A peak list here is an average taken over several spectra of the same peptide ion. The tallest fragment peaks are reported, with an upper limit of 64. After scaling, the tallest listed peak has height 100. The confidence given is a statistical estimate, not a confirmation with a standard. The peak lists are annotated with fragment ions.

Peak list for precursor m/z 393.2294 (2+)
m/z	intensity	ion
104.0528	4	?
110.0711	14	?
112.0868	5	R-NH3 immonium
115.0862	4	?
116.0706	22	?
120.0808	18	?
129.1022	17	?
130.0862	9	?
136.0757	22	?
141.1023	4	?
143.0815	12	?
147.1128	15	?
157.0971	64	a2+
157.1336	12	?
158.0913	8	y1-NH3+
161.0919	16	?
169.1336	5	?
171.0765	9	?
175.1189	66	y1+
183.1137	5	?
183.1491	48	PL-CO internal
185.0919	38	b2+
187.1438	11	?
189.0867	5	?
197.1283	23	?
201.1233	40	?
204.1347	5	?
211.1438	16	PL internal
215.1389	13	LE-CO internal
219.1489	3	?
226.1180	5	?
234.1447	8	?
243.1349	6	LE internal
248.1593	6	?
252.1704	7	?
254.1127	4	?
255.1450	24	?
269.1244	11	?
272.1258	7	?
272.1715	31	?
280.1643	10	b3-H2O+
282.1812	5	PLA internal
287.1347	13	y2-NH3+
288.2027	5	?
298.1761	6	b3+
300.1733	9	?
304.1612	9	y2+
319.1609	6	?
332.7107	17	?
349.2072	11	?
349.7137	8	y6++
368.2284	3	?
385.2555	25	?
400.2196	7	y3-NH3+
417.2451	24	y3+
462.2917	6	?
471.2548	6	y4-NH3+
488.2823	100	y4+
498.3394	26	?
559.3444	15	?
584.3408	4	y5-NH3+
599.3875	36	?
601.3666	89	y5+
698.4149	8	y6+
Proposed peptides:
- SPLALER (confidence 0.99)
PTMs: none; Formula: C34H60N10O11; Share of listed intensity explained: 51%; Organism: Escherichia coli; Residues the ladder does not order: none

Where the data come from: The analysed material came from Escherichia coli. Fragmentation was carried out by HCD.